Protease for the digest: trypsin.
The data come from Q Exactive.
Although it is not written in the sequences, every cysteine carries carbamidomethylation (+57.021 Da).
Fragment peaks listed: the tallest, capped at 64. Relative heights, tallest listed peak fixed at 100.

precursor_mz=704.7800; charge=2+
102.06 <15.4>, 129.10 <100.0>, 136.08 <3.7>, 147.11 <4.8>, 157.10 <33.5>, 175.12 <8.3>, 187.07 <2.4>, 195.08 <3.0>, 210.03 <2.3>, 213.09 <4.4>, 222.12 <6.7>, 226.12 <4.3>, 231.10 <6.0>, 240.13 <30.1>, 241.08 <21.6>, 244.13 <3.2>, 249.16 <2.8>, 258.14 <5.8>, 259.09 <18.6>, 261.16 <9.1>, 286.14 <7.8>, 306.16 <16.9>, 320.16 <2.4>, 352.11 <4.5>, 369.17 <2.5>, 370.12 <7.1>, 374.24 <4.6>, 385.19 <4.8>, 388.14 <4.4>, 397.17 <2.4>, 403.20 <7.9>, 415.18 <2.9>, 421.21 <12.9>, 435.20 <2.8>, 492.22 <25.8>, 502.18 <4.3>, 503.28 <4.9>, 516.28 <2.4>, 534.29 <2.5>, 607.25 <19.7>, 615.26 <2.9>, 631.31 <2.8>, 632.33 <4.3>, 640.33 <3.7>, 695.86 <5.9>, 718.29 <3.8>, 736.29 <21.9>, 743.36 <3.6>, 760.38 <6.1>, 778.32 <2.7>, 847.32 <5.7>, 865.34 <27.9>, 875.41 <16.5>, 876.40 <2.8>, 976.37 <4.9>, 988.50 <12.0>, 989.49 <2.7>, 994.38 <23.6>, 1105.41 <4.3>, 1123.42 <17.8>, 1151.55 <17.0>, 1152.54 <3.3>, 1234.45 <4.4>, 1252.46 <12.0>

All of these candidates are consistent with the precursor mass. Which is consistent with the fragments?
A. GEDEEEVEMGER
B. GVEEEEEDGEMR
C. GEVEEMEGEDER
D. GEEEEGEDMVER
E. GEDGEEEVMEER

Select B (GVEEEEEDGEMR). How many b and y ions match? 5 for A, 13 for B, 9 for C, 4 for D and 5 for E.

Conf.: 0.99
Ions assigned: imm(E) = 102.06, a2 = 129.10, b2 = 157.10, y1 = 175.12, int. GE = 187.07, int. EE-CO = 231.10, int. EE-H2O = 241.08, a3 = 258.14, int. EE = 259.09, b3 = 286.14, y2 = 306.16, int. EEE-H2O = 370.12, int. EEE = 388.14, b4-H2O = 397.17, b4 = 415.18, y3 = 435.20, y4 = 492.22, y5 = 607.25, y6-H2O = 718.29, y6 = 736.29, y7-H2O = 847.32, y7 = 865.34, y8-H2O = 976.37, y8 = 994.38, y9-H2O = 1105.41, y9 = 1123.42, y10 = 1252.46